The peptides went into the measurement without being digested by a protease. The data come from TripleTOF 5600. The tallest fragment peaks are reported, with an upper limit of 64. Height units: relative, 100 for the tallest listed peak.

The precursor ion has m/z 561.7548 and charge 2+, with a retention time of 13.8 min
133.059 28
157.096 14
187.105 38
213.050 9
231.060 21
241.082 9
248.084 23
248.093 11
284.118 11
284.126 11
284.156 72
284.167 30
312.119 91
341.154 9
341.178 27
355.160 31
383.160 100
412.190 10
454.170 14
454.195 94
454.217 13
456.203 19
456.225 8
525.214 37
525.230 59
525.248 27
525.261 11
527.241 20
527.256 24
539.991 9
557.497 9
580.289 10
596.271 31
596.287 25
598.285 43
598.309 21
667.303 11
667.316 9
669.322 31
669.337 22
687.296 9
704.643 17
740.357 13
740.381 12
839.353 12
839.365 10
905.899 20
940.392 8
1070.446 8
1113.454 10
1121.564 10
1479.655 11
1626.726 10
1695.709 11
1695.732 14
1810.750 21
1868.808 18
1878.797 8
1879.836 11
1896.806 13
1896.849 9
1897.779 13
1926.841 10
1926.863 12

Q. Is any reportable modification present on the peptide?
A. Yes - cyclisation to pyroglutamate on the N-terminus.

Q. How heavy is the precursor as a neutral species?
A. 1121.495 Da, found by subtracting 1.00728 from the m/z and multiplying the difference by 2.

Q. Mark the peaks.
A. 187.11 = y2; 241.08 = b2; 284.13 = a3; 284.16 = y3; 312.12 = b3; 341.18 = y4; 355.16 = a4; 383.16 = b4; 454.20 = b5; 456.20 = y5; 525.23 = b6; 527.24 = y6; 596.27 = b7; 598.29 = y7; 667.30 = b8; 669.32 = y8; 740.36 = y9; 839.35 = b10

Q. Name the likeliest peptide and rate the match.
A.
1) [Gln->pyro-Glu]-QEAAAAAADGPPA: 90%

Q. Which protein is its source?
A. Thioredoxin domain-containing protein 5 (TXNDC5, Q8NBS9), residues 39 to 51.